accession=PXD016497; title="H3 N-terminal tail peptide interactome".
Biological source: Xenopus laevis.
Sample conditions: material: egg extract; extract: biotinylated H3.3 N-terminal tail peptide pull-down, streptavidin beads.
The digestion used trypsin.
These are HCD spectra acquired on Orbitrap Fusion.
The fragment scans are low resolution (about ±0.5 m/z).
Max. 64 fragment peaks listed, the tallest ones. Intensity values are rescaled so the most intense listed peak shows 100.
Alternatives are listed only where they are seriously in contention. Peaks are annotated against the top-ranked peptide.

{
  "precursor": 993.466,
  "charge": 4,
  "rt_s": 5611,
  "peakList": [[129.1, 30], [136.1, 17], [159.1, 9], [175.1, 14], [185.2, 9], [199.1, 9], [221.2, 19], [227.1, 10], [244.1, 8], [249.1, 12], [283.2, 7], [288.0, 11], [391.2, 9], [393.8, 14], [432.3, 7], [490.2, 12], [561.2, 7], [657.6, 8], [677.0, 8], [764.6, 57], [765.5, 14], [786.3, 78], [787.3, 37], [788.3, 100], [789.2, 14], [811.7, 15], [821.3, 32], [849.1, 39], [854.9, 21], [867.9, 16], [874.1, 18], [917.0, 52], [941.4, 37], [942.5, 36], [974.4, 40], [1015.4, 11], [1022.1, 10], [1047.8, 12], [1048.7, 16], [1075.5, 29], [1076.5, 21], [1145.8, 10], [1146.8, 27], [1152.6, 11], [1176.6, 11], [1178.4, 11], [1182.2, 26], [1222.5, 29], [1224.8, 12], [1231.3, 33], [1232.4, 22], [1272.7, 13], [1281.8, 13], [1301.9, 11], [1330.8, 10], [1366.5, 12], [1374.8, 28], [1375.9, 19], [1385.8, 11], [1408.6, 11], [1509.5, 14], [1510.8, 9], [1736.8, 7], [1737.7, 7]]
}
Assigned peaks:
159.1,Imm-W
175.1,y1+
393.8,y6++
432.3,y3+
764.6,b20+++
786.3,y6+
787.3,y6+ isotope
788.3,b21+++
821.3,b22+++
874.1,b24+++
917.0,b25+++
974.4,y8+
1015.4,b18++
1022.1,y27+++
1075.5,y9+
1076.5,y9+ isotope
1146.8,b20++
1182.2,b21++
1222.5,y10+
1231.3,b22++
1408.6,y12+
1509.5,y13+
1736.8,b15+
1737.7,b15+ isotope
Call: ER[+0.9840]PEISPPSDFEHTIHVGFDAVTGEFTGMPEQWAR
ID confidence: tentative
Alternatives: ERPEISPPSDFEHTIHVGFDAVTGEFTGMPEQWAR picked at isotope +1 (doubtful)
The 1 Da shift has two readings: isotope or deamidation.